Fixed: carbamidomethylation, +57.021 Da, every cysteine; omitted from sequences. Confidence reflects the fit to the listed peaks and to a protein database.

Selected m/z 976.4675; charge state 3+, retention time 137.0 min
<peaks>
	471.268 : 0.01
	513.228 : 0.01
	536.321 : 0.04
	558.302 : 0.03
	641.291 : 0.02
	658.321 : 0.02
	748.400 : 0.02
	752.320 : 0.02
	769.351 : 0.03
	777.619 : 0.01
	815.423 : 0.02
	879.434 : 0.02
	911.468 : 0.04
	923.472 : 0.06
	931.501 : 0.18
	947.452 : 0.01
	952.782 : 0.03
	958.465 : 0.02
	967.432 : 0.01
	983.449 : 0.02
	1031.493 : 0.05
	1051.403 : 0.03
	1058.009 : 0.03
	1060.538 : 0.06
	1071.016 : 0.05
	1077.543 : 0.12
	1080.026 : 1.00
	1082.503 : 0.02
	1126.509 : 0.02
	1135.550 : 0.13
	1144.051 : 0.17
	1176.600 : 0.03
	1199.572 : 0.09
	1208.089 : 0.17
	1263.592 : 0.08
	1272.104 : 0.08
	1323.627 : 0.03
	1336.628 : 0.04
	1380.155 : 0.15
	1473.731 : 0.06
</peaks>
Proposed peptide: APSEQQQPSESERPAEVPMTPDFLTR [99%]
Modified residues: none; Mass error: +1.4 ppm; Matched intensity: 82%; Bond coverage: 15 of 25; From protein: Transmembrane protein (TGRH88_000180, A0A7J6KG80); Protein positions: 140-165; Organism: Toxoplasma gondii; Neutral mass: 2926.381 Da
Ions assigned: b5 (513.23) | y4 (536.32) | b6 (641.29) | y6 (748.40) | b7-NH3 (752.32) | b7 (769.35) | y14 2+ (815.42) | y16 2+ (923.47) | y25 3+ (952.78) | y18 2+ (1031.49) | y19-H2O 2+ (1071.02) | y9 (1077.54) | y19 2+ (1080.03) | y20-NH3 2+ (1135.55) | y20 2+ (1144.05) | y10 (1176.60) | y21-NH3 2+ (1199.57) | y21 2+ (1208.09) | y22-NH3 2+ (1263.59) | y22 2+ (1272.10) | y23 2+ (1336.63) | y24 2+ (1380.16) | y13 (1473.73)

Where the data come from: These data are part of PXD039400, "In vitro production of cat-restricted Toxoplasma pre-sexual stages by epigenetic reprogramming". Organisms in this study: Homo sapiens and Toxoplasma gondii RH. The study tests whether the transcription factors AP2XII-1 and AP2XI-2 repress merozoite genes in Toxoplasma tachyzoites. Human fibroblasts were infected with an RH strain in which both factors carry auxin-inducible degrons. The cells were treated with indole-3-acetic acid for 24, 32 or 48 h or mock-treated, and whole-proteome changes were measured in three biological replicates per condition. Sample conditions: strain: RH AP2XII-1 mAID / AP2XI-2 mAID; material: infected human foreskin fibroblast cells; genotype: AP2XII-1 and AP2XI-2 conditional double knockdown (auxin-inducible degron); treatment: indole-3-acetic acid (AP2 depletion); time: 48 h; medium: DMEM with 10% fetal bovine serum. The enzyme used for digestion was trypsin. These spectra were measured on Q Exactive HF.